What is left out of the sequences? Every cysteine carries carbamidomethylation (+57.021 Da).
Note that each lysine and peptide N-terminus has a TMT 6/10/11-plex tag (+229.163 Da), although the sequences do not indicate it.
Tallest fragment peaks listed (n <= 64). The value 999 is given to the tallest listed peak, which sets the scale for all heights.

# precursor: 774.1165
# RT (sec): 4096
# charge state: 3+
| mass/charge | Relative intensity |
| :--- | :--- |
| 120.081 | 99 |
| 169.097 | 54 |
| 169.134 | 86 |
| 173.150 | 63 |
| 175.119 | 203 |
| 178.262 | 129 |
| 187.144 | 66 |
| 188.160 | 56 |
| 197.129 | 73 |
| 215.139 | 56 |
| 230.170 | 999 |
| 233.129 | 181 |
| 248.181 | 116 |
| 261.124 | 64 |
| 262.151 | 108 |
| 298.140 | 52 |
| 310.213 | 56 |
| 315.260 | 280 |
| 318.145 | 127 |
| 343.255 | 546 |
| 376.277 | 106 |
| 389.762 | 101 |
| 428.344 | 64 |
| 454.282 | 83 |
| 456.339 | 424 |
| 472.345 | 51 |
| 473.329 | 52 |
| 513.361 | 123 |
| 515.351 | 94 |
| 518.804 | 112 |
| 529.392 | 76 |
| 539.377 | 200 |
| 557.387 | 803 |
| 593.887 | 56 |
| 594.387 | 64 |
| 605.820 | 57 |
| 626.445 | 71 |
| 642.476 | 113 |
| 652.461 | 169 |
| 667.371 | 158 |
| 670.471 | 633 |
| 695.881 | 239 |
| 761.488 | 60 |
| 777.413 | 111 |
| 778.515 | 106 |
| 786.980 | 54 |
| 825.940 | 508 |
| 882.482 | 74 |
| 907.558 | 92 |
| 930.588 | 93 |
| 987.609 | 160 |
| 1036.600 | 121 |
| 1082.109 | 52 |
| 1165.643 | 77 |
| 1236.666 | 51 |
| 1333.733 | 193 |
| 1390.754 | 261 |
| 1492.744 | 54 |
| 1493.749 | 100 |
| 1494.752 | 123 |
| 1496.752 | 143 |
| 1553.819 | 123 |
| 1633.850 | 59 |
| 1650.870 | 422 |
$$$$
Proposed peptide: LLTLPYGPAEEEFVKR (prob. 99%)
Monoisotopic mass: 2319.3244 Da
Source protein: Small ribosomal subunit protein uS9m (Mrps9, G3H5N7)
Protein positions: 222-237
Organism: Cricetulus griseus
Precursor neutral mass: 2319.328 Da
Peak labels: 175.119 -> y1+, 778.515 -> y4+, 389.762 -> y4++, 907.558 -> y5+, 454.282 -> y5++, 1036.600 -> y6+, 518.804 -> y6++, 1165.643 -> y7+, 1333.733 -> y9+, 667.371 -> y9++, 1390.754 -> y10+, 695.881 -> y10++, 1553.819 -> y11+, 777.413 -> y11++, 1650.870 -> y12+, 825.940 -> y12++, 882.482 -> y13++, 343.255 -> b1+, 456.339 -> b2+, 557.387 -> b3+, 670.471 -> b4+, 930.588 -> b6+, 987.609 -> b7+, 515.351 -> y2-NH3+, 761.488 -> y4-NH3+, 1633.850 -> y12-NH3+, 539.377 -> b3-H2O+, 652.461 -> b4-H2O+, 315.260 -> a1+, 428.344 -> a2+, 529.392 -> a3+, 642.476 -> a4+, 169.097 -> int. PA, 187.144 -> int. LT-CO, 197.129 -> int. LT-H2O, 215.139 -> int. LT, 233.129 -> int. PY-CO, 261.124 -> int. PY, 298.140 -> int. PAE, 318.145 -> int. PYG, 120.081 -> immonium F, 230.170 -> cleaved tag

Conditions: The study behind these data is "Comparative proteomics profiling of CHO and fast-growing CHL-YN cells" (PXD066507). Sampled organism(s): Cricetulus griseus. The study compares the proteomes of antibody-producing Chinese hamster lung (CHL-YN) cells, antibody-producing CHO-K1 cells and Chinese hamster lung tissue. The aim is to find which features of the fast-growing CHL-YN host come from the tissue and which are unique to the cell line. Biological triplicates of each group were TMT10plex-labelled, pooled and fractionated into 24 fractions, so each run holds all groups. The sample: tmt channels: CHO-K1-IgG cells, CHL-YN-IgG cells, lung tissue (triplicates); fraction: 24. enzyme=trypsin. Mass spectrometer Orbitrap Fusion Lumos, fragmentation HCD.